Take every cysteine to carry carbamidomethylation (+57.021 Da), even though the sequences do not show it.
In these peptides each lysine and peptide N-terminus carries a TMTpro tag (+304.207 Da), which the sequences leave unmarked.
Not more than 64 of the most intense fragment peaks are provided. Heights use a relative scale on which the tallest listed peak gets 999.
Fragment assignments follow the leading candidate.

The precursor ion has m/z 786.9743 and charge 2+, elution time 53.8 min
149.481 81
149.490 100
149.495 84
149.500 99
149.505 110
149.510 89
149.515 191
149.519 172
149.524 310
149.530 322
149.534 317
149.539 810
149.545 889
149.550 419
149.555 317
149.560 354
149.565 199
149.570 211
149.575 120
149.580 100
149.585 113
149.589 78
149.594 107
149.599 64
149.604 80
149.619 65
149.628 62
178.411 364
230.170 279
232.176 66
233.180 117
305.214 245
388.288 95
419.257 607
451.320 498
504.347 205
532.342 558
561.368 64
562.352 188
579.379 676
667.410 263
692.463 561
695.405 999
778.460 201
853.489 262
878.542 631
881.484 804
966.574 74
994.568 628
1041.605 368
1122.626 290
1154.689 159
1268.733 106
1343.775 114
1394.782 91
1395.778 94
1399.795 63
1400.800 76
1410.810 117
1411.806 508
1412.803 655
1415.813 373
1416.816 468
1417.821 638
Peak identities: 451.32 y1 +K, 579.38 y2 +Q, 692.46 y3 +I, 878.54 y4 +W, 1041.61 y5 +Y, 1154.69 y6 +L, 419.26 b1 +N, 532.34 b2 +L, 695.41 b3 +Y, 881.48 b4 +W, 994.57 b5 +I, 1122.63 b6 +Q, 561.37 y2-H2O, 562.35 y2-NH3, 504.35 a2, 667.41 a3, 853.49 a4, 966.57 a5, 778.46 precursor-NH3++, 305.21 tag ion
Peptide call: NLYWIQK (0.99)
Modified residues: only the fixed ones
Molecular formula: C63[13C]14H119N13[15N]4O17
Calculated mass: 1571.9321 Da
Precursor error: +1.2 ppm
Matched intensity: 45%
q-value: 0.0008
Organism: Homo sapiens
Observed mass: 1571.934 Da
Order not shown by the fragments: none

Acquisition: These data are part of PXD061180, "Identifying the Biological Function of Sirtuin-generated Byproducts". The specimen is from Homo sapiens. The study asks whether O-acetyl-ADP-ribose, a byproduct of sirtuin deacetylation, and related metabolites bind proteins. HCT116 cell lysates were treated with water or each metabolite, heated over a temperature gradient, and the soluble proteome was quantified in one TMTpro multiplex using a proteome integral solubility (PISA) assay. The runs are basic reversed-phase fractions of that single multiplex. Sample conditions: strain: HCT116; material: cell lysate; extract: soluble fraction after 48-58 °C heat gradient; multiplexed treatments: water control, O-acetyl-ADP-ribose, ADP-ribose, nicotinamide, NAD, AMP (1 mM each). Proteolysis: trypsin. The instrument was Orbitrap Fusion Lumos, and the fragmentation method was HCD.